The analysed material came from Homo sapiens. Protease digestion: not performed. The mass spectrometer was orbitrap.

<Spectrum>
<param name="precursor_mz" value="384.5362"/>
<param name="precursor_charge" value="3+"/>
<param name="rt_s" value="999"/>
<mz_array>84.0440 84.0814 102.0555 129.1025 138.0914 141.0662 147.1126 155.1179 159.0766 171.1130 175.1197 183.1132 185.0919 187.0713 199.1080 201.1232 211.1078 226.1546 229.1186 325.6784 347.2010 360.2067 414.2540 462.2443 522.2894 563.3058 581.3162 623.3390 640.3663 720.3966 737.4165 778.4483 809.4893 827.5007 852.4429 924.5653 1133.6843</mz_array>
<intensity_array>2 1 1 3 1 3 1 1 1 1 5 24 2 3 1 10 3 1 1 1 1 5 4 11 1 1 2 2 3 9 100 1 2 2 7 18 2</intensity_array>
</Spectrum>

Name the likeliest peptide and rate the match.
EVADPTAHRR
Match confidence: near certain

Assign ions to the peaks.
737.4165,y6
462.2443,y8²⁺
201.1232,a2
720.3966,y6-NH3
852.4429,y7
175.1197,y1
360.2067,y6-H2O²⁺
211.1078,b2-H2O
187.0713,int(AD)
640.3663,y5
84.0440,immonium E-H2O
623.3390,y5-NH3
102.0555,a1
159.0766,int(AD-CO)
563.3058,int(PTAHR)
522.2894,y4-NH3
171.1130,int(VA)
199.1080,int(PT)
229.1186,b2